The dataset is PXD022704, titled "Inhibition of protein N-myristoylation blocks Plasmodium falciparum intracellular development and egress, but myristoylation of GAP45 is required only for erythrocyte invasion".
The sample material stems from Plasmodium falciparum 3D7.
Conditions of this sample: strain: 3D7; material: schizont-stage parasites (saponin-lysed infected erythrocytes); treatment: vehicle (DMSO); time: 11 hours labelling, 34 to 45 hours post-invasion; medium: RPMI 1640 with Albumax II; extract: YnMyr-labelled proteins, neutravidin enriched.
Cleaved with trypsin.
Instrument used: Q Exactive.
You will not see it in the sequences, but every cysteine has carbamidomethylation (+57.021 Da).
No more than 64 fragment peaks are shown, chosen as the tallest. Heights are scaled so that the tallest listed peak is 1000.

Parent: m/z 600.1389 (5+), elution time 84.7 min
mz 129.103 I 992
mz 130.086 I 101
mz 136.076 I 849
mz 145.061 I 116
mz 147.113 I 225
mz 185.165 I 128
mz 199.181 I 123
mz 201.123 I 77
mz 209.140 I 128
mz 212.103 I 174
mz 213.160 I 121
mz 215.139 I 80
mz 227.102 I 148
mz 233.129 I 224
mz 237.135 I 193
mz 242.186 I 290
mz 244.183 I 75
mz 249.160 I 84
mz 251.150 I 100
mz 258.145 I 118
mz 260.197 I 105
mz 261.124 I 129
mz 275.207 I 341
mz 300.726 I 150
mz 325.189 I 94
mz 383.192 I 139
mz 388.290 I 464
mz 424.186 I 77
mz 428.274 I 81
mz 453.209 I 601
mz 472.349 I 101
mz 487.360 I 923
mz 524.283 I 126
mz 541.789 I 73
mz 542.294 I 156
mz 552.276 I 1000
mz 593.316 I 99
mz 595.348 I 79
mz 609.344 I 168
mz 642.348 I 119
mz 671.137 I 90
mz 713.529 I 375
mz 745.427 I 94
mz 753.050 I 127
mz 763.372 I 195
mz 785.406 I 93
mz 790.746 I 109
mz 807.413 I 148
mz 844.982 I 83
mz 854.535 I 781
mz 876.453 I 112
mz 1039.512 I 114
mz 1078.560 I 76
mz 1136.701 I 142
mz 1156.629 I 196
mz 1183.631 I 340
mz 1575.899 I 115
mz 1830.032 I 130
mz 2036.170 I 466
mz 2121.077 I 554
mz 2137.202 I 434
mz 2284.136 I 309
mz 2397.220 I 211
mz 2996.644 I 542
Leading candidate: DSIHVPNIYKPQNKPEPYYLIVLKK
Est. probability: 99%
PTMs: none
Elemental formula: C142H222N34O37
Error: +1.5 ppm
Cleavages seen: 14 of 24
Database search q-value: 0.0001
Protein match: Merozoite surface protein 1 (MSP1, Q8I0U8)
Position in protein: 665-689
Protein's organism: Plasmodium falciparum
Measured neutral mass: 2995.658 Da
What each peak is:
- b5, 552.276
- y1-H2O, 129.103
- y4, 487.360
- imm(Y), 136.076
- b4, 453.209
- b18, 2121.077
- precursor, 2996.644
- y3, 388.290
- y6, 713.529
- y2, 275.207
- b19, 2284.136
- int LK, 242.186
- y1, 147.113
- int PY-CO, 233.129
- b20, 2397.220
- b7, 763.372
- int HV, 237.135
- int PN, 212.103
- y5²⁺, 300.726
- int PE, 227.102
- y9, 1136.701
- y15, 1830.032
- int PY, 261.124
- int IV-CO, 185.165
- int HV-CO, 209.140
- a5, 524.283
- int IV, 213.160
- b9, 1039.512
- b8, 876.453
- y1-NH3, 130.086
- int IH, 251.150
- int PNI, 325.189
- y18³⁺, 745.427
- int SI, 201.123
- int PYY, 424.186
- y4²⁺, 244.183